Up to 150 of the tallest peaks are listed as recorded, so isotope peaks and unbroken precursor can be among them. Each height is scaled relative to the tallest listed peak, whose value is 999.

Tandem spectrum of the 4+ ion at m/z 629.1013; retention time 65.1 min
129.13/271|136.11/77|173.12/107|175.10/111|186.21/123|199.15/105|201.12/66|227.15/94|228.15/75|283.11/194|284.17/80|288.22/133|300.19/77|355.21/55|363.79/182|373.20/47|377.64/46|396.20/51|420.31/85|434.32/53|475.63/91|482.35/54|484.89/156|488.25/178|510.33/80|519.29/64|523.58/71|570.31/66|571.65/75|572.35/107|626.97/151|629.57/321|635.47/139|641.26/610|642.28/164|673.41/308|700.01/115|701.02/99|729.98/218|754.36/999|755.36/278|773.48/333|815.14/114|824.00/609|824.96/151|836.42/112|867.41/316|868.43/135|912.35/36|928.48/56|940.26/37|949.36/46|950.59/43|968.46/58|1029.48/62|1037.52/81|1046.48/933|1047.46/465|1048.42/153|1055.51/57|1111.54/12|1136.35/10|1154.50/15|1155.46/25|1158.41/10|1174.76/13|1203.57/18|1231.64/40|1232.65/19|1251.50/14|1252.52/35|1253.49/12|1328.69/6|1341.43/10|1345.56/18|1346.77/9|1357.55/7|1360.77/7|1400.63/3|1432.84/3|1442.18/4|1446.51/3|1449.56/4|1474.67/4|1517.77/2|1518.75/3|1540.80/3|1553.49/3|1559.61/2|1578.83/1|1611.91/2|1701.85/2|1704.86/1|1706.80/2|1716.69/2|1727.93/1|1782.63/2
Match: unassigned
Precursor neutral mass: 2512.376 Da

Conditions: Protease for the digest: trypsin. The instrument was Orbitrap Fusion, and the fragmentation method was HCD. MS2 resolution: low (0.5 m/z tolerance).